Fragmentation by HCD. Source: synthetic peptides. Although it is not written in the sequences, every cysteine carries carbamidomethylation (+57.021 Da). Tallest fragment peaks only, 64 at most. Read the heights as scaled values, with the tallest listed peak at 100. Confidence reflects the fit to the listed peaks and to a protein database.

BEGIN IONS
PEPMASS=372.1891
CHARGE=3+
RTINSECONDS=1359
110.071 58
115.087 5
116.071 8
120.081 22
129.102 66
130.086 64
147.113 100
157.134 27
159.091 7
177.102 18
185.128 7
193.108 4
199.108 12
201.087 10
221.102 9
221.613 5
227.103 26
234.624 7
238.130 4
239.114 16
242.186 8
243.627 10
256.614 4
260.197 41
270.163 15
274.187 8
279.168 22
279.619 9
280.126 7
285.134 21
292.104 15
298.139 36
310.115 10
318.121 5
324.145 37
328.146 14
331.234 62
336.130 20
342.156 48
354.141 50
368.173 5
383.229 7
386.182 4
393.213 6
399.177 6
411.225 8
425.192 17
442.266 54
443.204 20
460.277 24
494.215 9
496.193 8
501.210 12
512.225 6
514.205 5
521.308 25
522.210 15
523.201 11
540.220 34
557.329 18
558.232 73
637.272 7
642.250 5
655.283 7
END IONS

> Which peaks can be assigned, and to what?
mz,ion
147.113,y1
260.197,y2
331.234,y3
460.277,y4
557.329,y5
279.168,y5++
342.156,b3
443.204,b4
558.232,b5
279.619,b5++
655.283,b6
328.146,b6++
129.102,y1-H2O
130.086,y1-NH3
242.186,y2-H2O
442.266,y4-H2O
270.163,y5-H2O++
324.145,b3-H2O
425.192,b4-H2O
540.220,b5-H2O
637.272,b6-H2O
177.102,a2
157.134,int AL-CO
185.128,int AL
199.108,int PE-CO
201.087,int EA
221.102,int HT-H2O
227.103,int PE
239.114,int HT
285.134,int FH
298.139,int PEA
336.130,int HTD-H2O
354.141,int HTD
368.173,int FHT-H2O
386.182,int FHT
411.225,int PEAL
501.210,int FHTD
110.071,immonium H
120.081,immonium F

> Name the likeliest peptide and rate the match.
GFHTDPEALK
Conf.: 99%